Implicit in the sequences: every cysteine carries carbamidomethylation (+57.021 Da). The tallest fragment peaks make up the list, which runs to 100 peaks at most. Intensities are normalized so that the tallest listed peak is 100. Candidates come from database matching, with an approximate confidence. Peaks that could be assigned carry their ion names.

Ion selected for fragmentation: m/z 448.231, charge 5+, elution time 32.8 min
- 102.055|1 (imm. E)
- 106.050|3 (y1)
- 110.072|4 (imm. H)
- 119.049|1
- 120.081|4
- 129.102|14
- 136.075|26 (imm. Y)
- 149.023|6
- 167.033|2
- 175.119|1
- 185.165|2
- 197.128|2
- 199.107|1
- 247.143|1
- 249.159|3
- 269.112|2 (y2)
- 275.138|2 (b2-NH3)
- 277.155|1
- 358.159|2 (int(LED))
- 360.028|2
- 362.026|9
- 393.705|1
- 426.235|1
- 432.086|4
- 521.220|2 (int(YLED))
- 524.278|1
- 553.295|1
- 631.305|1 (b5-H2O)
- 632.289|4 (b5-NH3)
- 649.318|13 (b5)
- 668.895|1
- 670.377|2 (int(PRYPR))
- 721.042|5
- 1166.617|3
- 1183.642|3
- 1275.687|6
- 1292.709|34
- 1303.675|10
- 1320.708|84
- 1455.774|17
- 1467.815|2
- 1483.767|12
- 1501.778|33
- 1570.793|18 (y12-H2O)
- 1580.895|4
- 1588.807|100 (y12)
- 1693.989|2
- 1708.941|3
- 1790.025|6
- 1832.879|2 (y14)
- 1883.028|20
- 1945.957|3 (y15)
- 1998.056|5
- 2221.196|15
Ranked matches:
#1 KYLEDPRYPRYPRPHYS - fairly high
PTMs: none
Theoretical neutral mass: 2236.1178 Da
Intensity explained: 36%
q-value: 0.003
Taxon: Mus musculus
Order taken from the database: K1-Y2, E4-D5, P6-H15

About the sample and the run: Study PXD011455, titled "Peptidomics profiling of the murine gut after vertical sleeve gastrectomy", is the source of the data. Sample from Mus musculus. Tissue homogenised in 6M guanidine HCl, proteins precipitated with 80% acetonitrile, HLB micro-elution SPE, reduction and alkylation; nano and normal flow LC-MS/MS on Ultimate 3000 with Q Exactive Plus, data-dependent acquisition, intact peptide search. Sample conditions: extract: 80% acetonitrile supernatant, HLB solid phase extraction, reduced and alkylated peptides. Protease: none.